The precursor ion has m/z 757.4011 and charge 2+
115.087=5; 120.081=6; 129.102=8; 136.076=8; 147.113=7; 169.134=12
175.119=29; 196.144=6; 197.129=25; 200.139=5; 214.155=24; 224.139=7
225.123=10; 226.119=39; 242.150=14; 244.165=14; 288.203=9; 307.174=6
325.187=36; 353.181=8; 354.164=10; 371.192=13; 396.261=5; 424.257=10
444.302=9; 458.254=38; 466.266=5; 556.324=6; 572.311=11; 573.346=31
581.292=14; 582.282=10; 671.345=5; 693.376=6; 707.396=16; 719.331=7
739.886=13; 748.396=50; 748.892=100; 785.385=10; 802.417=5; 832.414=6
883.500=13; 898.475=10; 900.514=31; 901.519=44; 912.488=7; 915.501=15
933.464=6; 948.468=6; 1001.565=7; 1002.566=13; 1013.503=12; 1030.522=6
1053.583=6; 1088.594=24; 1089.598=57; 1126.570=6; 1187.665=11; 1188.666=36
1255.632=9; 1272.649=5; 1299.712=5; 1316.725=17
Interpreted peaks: 175.119: y1 +R, 288.203: y2 +L, 444.302: y3 +R, 573.346: y4 +E, 802.417: y6 +ND, 915.501: y7 +L, 458.254: y7^2, 1030.522: y8 +D, 572.311: y9^2 +L, 1272.649: y10 +E, 693.376: y11^2 +L, 242.150: b2 +QL, 371.192: b3 +E, 556.324: y4-NH3, 671.345: y5-NH3, 785.385: y6-NH3, 898.475: y7-NH3, 1013.503: y8-NH3, 1255.632: y10-NH3, 224.139: b2-H2O, 225.123: b2-NH3, 353.181: b3-H2O, 354.164: b3-NH3, 466.266: b4-H2O, 581.292: b5-H2O, 582.282: b5-NH3, 214.155: a2, 748.396: p-H2O^2, 748.892: p-NH3^2
Leading candidate: QLELDLNDERLR [very strong]
Chemical formula: C63H108N20O23
Precursor error: -1.3 ppm
Intensity explained: 48%
Neutral mass: 1512.788 Da
Apparently also in the isolation window: VPQVSTPTLVEVSR, 2+, precursor 756.42. Ions: 197.129: b2, 325.187: b3, 424.257: b4, 900.514: y8, 1001.565: y9, 1088.594: y10, 1187.665: y11

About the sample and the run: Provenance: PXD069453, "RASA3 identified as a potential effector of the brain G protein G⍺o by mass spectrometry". The specimen is from Mus musculus. Sample conditions: material: whole brain lysate immunoprecipitate; treatment: control IgG IP; extract: gel plug in-gel tryptic digest. Digestion was done with trypsin. Instrument used: Q Exactive Plus. Fragmentation used: HCD.